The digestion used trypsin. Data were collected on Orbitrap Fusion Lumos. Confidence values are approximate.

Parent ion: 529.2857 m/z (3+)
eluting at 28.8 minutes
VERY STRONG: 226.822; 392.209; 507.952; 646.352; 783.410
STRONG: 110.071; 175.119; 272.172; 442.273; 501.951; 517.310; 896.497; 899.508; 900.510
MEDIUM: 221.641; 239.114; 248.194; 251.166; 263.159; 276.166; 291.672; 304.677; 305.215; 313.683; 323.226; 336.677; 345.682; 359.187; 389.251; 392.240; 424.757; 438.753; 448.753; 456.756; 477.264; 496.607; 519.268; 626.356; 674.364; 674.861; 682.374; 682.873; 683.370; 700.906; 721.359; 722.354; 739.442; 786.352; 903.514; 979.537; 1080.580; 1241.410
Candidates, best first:
1) (tmtpro)-HTM(ox)IHEQITR 0.99
Formula: C61[13C]7H113N19[15N]2O20S | Theoretical neutral mass: 1584.8367 Da | Intensity explained: 54% | Bond coverage: 8 of 9 | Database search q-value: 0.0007
Assigned peaks: imm H (110.071), y1+ (175.119), b1++ (221.641), b2-H2O++ (263.159), y2+ (276.166), cleaved tag (305.215), b3-H2O++ (336.677), b3++ (345.682), y3+ (389.251), y6++ (392.209), b1+ (442.273), y7++ (448.753), precursor-CH4SO+++ (507.952), y4+ (517.310), b3-CH4SO+ (626.356), y5+ (646.352), b4-CH4SO+ (739.442), y6+ (783.410), y7+ (896.497), y8-CH4SO+ (979.537), y9-CH4SO+ (1080.580)